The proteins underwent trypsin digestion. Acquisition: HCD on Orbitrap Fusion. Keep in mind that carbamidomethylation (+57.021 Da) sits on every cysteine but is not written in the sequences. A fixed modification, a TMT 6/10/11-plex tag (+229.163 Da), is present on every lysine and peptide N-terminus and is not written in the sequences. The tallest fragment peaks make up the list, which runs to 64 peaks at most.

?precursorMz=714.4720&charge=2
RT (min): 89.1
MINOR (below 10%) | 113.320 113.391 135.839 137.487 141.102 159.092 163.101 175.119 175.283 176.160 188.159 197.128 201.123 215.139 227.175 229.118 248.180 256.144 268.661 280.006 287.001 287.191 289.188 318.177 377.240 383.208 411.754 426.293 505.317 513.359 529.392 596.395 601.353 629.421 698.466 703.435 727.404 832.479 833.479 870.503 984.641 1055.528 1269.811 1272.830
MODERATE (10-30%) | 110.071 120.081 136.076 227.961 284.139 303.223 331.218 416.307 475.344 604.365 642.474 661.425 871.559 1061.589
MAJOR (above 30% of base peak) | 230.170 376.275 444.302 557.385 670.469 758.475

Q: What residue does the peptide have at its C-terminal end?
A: Lysine (K).

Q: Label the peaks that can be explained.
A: y1 376.275, y2 475.344, y3 661.425, y4 758.475, y5 871.559, y6 984.641, b1 331.218, b2 444.302, b3 557.385, b4 670.469, b2-H2O 426.293, a1 303.223, a2 416.307, a3 529.392, a4 642.474, internal IL 227.175, internal PW-CO 256.144, internal PW 284.139, internal PWV 383.208, Imm-W 159.092, whole tag 230.170

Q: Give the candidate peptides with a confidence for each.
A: TILLPWVK [99%]

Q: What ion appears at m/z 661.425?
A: m/z 661.425 is labelled y3, which refers to the last 3 residues (WVK), charge 1+.

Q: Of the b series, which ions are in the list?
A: b1, b2, b3 and b4.